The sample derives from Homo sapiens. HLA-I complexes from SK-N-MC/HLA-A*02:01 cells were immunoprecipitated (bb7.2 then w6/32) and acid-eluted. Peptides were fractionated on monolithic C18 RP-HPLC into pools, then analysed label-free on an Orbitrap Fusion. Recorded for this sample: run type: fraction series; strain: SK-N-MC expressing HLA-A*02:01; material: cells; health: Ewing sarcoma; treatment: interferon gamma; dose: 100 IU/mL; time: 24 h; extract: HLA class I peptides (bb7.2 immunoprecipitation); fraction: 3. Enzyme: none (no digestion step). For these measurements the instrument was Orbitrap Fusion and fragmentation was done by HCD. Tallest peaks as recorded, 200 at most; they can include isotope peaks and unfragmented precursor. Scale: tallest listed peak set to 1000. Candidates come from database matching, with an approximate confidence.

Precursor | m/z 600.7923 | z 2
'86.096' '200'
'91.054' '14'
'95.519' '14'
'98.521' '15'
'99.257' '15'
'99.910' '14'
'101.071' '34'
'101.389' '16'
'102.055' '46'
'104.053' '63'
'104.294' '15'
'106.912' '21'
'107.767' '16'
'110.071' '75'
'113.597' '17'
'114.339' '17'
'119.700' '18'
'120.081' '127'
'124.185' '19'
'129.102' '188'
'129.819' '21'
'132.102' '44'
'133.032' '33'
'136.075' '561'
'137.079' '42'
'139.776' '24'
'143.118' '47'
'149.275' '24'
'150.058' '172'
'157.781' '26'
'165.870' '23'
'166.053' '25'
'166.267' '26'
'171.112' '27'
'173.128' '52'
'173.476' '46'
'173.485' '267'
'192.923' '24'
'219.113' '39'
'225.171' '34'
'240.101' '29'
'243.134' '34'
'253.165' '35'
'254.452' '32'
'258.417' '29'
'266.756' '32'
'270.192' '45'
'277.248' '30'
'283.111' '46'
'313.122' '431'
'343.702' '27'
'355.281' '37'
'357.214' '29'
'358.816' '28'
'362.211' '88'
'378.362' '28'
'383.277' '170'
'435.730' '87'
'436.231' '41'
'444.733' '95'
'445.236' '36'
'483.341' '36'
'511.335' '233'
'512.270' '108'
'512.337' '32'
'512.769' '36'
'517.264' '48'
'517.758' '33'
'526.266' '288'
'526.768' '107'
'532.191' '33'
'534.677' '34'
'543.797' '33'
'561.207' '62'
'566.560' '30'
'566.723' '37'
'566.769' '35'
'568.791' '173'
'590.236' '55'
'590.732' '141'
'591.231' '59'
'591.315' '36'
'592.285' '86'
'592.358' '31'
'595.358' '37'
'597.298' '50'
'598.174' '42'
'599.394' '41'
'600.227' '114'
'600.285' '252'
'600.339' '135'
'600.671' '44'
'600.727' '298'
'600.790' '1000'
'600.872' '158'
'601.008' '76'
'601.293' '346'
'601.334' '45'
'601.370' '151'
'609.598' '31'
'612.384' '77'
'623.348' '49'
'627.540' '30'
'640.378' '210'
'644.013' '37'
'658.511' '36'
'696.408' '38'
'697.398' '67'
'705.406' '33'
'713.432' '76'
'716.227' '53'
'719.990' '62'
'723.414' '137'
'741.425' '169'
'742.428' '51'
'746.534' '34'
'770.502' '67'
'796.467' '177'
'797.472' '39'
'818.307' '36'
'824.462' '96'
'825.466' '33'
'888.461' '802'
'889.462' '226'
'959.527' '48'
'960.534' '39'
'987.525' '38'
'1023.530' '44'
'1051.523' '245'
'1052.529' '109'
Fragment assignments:
86.096 → imm(L/I)
101.071 → imm(Q)
102.055 → imm(E)
104.053 → imm(M)
136.075 → imm(Y)
137.079 → imm(Y) isotope
150.058 → y1
253.165 → b2-17
270.192 → b2
313.122 → y2
355.281 → a3
362.211 → b6-18^2+
383.277 → b3
435.730 → b7-18^2+
436.231 → b7-18^2+ isotope
444.733 → b7^2+
445.236 → b7^2+ isotope
483.341 → a4
511.335 → b4
512.337 → b4 isotope
517.264 → b8-18^2+
517.758 → b8-17^2+
526.266 → b8^2+
526.768 → b8^2+ isotope
561.207 → y4
568.791 → p-64^2+
600.790 → p^2+
601.293 → p^2+ isotope
612.384 → a5
623.348 → b5-17
640.378 → b5
713.432 → a6
723.414 → b6-18
741.425 → b6
742.428 → b6 isotope
818.307 → y6
824.462 → b7-64
825.466 → b7-64 isotope
888.461 → b7
889.462 → b7 isotope
987.525 → b8-64
1023.530 → a8
1051.523 → b8
1052.529 → b8 isotope
Plausible peptides:
* RLLQETM[+15.9949]YM	0.99
Modified residues: oxidation on M7 | Formula: C51H85N13O16S2 | Error: +1.8 ppm | Backbone bonds with an ion: 7 of 8 | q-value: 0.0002 | Protein match: G2/mitotic-specific cyclin-B1 (CCNB1, P14635) | Position in protein: 217-225 | Organism: Homo sapiens | Neutral mass: 1199.570 Da | Stretches of unproven order: R1-L2